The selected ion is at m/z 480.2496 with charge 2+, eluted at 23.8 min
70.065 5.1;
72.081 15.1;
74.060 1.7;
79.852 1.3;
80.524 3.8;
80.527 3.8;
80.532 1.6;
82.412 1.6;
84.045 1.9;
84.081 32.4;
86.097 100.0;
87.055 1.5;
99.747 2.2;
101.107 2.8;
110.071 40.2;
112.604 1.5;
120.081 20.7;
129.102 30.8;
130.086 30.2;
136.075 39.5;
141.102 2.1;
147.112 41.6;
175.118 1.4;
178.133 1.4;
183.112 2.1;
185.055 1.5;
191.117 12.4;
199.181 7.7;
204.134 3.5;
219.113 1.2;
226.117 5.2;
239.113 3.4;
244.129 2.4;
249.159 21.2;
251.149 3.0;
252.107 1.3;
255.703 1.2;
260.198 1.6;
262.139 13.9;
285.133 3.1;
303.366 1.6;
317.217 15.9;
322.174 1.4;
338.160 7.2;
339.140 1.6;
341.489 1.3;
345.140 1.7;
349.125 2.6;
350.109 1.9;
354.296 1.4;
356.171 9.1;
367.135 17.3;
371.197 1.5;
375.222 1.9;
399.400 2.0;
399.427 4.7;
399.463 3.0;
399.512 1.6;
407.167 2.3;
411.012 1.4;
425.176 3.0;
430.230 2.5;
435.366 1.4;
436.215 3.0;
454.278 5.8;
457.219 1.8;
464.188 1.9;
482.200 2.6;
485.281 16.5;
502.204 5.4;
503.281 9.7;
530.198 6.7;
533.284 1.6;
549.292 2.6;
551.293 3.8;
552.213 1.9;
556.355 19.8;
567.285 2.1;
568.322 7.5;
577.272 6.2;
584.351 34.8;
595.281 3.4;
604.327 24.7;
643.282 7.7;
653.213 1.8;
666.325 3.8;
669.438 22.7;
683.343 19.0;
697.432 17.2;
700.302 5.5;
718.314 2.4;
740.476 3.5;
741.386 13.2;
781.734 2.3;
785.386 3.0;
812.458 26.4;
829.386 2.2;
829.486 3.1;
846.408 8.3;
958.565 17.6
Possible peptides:
1. AFHTADGIK (0.99)
Molecular formula: C43H66N12O13 | Calculated monoisotopic mass: 958.4872 Da | Source protein: Aha1_N domain-containing protein (G4V7D8) | Observed mass: 958.485 Da
Interpreted peaks:
  86.097 immonium L/I
  147.112 y1
  110.071 immonium H
  84.081 immonium K-NH3
  129.102 y1-H2O
  130.086 y1-NH3
  604.327 y6
  120.081 immonium F
  317.217 y3
  741.386 y7
  191.117 a2
  503.281 y5
  356.171 b3
  643.282 b6
  338.160 b3-H2O
  700.302 b7
  239.113 int HT
  285.133 int FH
  425.176 int HTAD
  436.215 y8-NH3 2+
  101.107 immonium K
  457.219 b4
  74.060 immonium T
  345.140 int TADG
  260.198 y2
  371.197 y7 2+
  219.113 b2
Probably mixed in: RVTGAVLDK/2 at m/z 479.79, with y2 262.139, y3 375.222, b5 485.281, b6 584.351, b7 697.432, b8 812.458

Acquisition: The origin of the sample is Schistosoma mansoni. Sample conditions: material: esophageal fragment of adult worm; time: adult, 45 days after mouse infection. Protein digestion was performed with trypsin. Note that the instrument was Q Exactive HF.